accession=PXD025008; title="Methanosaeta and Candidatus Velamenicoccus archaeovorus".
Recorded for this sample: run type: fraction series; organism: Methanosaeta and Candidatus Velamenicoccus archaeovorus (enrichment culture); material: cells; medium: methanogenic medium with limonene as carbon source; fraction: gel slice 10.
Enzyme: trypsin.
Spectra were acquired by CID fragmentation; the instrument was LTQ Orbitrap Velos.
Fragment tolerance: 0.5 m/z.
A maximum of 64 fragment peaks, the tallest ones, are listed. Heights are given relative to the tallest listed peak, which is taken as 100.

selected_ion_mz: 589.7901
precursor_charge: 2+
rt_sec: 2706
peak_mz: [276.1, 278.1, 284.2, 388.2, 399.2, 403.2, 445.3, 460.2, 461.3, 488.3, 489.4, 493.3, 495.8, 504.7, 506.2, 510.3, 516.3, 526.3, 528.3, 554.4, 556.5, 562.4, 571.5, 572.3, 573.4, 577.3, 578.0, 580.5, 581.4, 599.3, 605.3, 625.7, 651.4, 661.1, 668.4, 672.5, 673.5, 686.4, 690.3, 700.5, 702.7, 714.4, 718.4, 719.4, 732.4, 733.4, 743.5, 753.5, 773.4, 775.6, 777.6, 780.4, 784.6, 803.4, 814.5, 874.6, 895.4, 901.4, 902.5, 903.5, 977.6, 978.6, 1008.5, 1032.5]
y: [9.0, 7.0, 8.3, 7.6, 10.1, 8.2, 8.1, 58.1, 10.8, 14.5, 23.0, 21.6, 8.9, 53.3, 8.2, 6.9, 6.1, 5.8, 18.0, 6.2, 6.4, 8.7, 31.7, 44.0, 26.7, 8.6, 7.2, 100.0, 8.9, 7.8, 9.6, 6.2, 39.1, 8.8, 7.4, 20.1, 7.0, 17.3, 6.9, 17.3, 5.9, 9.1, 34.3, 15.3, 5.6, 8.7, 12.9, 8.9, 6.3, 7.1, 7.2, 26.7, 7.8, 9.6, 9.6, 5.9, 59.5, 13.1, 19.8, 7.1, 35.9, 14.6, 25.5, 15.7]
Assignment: GLLDEASSQMK
Match probability: 0.99
Molecular formula: C48H83N13O19S
Monoisotopic mass: 1177.5649 Da
Measured neutral mass: 1177.566 Da
What each peak is: 278.1 is y2 +MK, 493.3 is y4 +SQ, 651.4 is y6 +AS, 780.4 is y7 +E, 895.4 is y8 +D, 1008.5 is y9 +L, 504.7 is y9++, 284.2 is b3 +GLL, 399.2 is b4 +D, 528.3 is b5 +E, 599.3 is b6 +A, 686.4 is b7 +S, 773.4 is b8 +S, 901.4 is b9 +Q, 1032.5 is b10 +M, 388.2 is y3-H2O, 510.3 is b5-H2O, 668.4 is b7-H2O